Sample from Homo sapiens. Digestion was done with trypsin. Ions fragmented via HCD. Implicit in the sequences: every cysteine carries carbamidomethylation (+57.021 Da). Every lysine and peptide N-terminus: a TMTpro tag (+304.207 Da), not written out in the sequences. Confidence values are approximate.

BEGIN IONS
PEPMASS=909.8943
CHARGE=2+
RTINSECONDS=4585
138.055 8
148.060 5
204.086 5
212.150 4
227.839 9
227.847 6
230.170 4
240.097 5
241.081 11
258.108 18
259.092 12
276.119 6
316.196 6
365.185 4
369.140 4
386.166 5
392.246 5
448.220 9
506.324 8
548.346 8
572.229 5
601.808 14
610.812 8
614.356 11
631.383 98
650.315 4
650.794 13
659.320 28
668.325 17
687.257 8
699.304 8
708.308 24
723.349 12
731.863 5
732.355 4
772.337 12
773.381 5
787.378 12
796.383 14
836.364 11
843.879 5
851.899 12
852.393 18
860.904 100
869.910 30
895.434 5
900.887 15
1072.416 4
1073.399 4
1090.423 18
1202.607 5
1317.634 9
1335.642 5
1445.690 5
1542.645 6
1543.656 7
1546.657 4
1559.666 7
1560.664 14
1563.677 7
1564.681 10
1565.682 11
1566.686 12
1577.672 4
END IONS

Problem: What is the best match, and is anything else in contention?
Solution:
1) SRT(+79.97)PSASNDDQQE 95%

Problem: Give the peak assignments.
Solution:
- 860.90: parent-H3PO4++
- 631.38: b3-H3PO4+
- 659.32: b10-H3PO4++
- 708.31: b10++
- 258.11: y2-H2O+
- 1090.42: y10+
- 900.89: parent-H2O++
- 601.81: b9-H3PO4++
- 650.79: b9++
- 772.34: b11++
- 723.35: b11-H3PO4++
- 259.09: y2-NH3+
- 787.38: b12-H3PO4++
- 836.36: b12++
- 1317.63: b10-H3PO4+
- 548.35: b2+
- 699.30: b10-H2O++
- 1543.66: b11+
- 276.12: y2+
- 386.17: y3-H2O+
- 572.23: internal PSASND
- 392.25: b1+
- 148.06: y1+
- 895.43: b5-H2O+
- 1202.61: b9-H3PO4+
- 1445.69: b11-H3PO4+
- 1072.42: y10-H2O+
- 1073.40: y10-NH3+

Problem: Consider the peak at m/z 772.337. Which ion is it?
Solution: m/z 772.337 is b11++: the first 11 residues (SRTPSASNDDQ), charge 2+.

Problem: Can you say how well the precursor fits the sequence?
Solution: The m/z should be 909.8950 in theory, so the error is -0.7 ppm.